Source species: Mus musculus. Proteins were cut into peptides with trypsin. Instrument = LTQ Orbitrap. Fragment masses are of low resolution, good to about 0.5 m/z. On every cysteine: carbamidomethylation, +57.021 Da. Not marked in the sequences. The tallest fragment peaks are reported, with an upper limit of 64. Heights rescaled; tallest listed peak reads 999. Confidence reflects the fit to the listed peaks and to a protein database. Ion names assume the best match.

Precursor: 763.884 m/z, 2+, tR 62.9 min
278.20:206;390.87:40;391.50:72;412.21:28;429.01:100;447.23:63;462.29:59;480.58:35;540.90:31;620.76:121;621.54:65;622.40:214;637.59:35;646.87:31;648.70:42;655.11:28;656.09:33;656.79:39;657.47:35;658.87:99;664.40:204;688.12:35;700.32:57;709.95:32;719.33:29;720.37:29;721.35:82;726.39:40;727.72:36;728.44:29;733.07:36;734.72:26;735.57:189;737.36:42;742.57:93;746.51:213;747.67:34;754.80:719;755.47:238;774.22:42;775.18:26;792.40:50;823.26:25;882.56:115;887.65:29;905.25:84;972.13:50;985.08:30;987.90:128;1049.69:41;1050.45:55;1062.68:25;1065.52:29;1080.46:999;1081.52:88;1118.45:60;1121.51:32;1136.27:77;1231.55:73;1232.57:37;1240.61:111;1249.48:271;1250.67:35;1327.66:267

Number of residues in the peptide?
The peptide has 13 residues.

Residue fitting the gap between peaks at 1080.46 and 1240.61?
Measured gap 160.15 versus residue mass 160.03: a match to cysteine (C) with carbamidomethylation.

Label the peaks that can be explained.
{"278.20": "y2 +PR(+6)", "462.29": "y4 +AL", "622.40": "y5 +C", "735.57": "y6 +L", "882.56": "y7 +F", "1080.46": "y9 +PT", "540.90": "y9(2+)", "1240.61": "y10 +C", "620.76": "y10(2+)", "1327.66": "y11 +S", "664.40": "y11(2+)", "728.44": "y12(2+) +Q", "447.23": "b4", "792.40": "b7 +PTF", "905.25": "b8 +L", "1065.52": "b9 +C", "1249.48": "b11 +AL", "1062.68": "y9-H2O", "429.01": "b4-H2O", "774.22": "b7-H2O", "1118.45": "b10-H2O", "1231.55": "b11-H2O", "754.80": "parent-H2O(2+)", "1081.52": "y9+i", "1250.67": "b11+i"}

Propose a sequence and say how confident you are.
AQSCPTFLCALPR(+6), 99%